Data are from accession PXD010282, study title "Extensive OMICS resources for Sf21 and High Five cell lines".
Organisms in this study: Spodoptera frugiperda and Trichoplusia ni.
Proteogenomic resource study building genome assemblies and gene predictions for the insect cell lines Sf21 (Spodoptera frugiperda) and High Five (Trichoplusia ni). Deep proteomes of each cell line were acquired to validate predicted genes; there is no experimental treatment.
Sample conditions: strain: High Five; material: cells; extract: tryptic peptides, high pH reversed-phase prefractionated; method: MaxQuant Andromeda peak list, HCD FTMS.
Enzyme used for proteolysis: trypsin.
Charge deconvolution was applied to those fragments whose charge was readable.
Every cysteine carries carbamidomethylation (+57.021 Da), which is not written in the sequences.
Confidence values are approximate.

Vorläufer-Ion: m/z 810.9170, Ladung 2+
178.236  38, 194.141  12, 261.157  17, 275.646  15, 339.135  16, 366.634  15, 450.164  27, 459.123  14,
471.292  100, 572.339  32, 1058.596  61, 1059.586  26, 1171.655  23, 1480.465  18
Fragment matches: 261.157 = y2, 450.164 = b4, 471.292 = y4, 572.339 = y5, 1058.596 = y10, 1171.655 = y11
Assignment: SSM[+15.9949]QIGNTTITPLNK
P(correct): 90%
Other possibilities: none in contention
Mods: oxidation on M3
Elemental formula: C67H117N19O25S
Precursor mass error: +0.4 ppm
Bond coverage: 5 of 14
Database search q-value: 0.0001
From protein: Uncharacterized protein LOC113494928 isoform X1 (LOC113494928, A0A7E5VLU0)
Protein positions: 941-955
Organism: Trichoplusia ni
Residues whose order the peaks leave open: S1-Q4, G6-I10, P12-L13, N14-K15